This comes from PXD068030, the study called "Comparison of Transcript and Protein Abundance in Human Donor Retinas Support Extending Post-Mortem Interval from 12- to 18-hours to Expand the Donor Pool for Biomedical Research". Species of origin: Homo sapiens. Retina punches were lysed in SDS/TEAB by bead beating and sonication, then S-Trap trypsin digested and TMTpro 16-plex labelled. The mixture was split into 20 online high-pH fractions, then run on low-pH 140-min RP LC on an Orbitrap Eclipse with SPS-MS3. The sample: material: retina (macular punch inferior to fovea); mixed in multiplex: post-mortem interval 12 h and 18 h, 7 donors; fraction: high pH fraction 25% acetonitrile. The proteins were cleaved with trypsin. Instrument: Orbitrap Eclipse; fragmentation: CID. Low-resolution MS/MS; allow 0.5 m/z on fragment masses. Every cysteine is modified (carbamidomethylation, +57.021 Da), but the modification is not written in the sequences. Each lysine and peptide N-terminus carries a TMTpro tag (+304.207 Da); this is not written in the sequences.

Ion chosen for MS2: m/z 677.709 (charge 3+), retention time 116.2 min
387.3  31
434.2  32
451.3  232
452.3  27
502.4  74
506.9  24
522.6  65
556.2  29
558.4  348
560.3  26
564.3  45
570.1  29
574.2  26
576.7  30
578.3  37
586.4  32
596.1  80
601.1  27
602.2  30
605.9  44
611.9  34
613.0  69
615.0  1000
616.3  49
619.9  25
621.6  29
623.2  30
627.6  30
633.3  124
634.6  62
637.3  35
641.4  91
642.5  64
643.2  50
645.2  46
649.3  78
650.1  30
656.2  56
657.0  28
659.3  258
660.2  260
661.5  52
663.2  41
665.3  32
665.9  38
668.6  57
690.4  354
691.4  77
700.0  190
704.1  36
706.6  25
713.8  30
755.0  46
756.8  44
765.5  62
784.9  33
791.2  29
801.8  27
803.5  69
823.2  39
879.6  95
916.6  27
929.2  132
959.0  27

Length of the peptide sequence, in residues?
Peptide length = 16 residues.

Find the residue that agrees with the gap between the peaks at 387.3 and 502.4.
For a gap of 115.1, the match is aspartate (D), with residue mass 115.0.

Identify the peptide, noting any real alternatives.
EPAAEIEALLGMDLVR
Confidence: firm

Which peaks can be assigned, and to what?
ion	m/z
b9++	615.0
y6	690.4
b8++	558.4
b11++	700.0
b15++	929.2
y5	633.3
b14++	879.6
y6 iso1	691.4
y4	502.4
y7	803.5
b1	434.2
y3	387.3
y8	916.6

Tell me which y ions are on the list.
y3, y4, y5, y6, y7 and y8.

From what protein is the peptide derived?
Secernin-1 (SCRN1, Q12765), residues 99 to 114.

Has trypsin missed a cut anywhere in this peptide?
Missed cleavages: none.

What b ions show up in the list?
b1, b8, b9, b11, b14 and b15.